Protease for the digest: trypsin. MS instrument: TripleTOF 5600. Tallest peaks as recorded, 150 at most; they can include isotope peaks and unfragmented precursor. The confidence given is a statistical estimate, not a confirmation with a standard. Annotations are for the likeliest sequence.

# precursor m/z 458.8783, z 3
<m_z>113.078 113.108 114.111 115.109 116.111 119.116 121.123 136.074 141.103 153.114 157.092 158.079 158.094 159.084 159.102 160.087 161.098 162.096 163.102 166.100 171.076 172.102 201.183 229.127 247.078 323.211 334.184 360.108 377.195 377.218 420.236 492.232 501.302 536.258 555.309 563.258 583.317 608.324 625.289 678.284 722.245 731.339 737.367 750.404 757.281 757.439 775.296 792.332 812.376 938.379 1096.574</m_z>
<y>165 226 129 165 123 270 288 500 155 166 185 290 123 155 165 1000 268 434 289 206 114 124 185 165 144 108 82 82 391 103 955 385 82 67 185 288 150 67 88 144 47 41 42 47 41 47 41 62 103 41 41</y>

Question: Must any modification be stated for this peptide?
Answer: Yes, list an iTRAQ 8-plex tag on the N-terminus.

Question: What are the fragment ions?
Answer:
377.20 y3
492.23 y4
563.26 y5
678.28 y6
792.33 y7
420.24 b1
812.38 b4
158.09 y1-NH3
229.13 y2-NH3
775.30 y7-NH3
938.38 y8-NH3
555.31 a2
136.07 imm Y
113.11 reporter ion
114.11 reporter ion
115.11 reporter ion
116.11 reporter ion
119.12 reporter ion
121.12 reporter ion

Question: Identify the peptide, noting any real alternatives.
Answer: [iTRAQ8plex]-DYNDADMAR [very high]

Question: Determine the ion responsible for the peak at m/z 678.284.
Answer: The annotation at m/z 678.284 is y6, which stands for the last 6 residues (DADMAR), charge 1+.

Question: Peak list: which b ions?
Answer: b1 and b4.